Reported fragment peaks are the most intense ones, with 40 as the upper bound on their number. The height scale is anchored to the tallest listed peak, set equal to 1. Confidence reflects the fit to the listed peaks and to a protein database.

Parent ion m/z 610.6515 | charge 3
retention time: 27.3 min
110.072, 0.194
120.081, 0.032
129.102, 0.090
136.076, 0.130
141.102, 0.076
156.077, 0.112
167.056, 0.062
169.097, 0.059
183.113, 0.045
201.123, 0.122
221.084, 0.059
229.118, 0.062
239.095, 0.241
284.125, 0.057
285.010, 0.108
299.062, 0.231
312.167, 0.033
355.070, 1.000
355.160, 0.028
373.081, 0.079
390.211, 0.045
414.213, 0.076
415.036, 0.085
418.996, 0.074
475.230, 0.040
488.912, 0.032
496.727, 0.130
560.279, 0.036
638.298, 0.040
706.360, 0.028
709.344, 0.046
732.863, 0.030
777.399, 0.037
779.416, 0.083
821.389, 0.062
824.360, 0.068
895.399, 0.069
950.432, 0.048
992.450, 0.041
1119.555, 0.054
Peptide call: LYHPSLPENPGHEIAR
Confidence in the match: 0.90
PTMs: none | Error: +5.8 ppm | Share of listed intensity explained: 17% | Backbone bonds with an ion: 4 of 15 | Neutral mass: 1828.933 Da | Order not fixed by the main ion series: L1-Y2, P4-L6, P7-N9, P10-R16
Ions assigned: H immonium (110.072), Y immonium (136.076), y7²⁺ (390.211), b3 (414.213), y10²⁺ (560.279), y14²⁺ (777.399), y7 (779.416), y10 (1119.555)

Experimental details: Digest: trypsin. MS/MS on Q Exactive, fragmentation by HCD.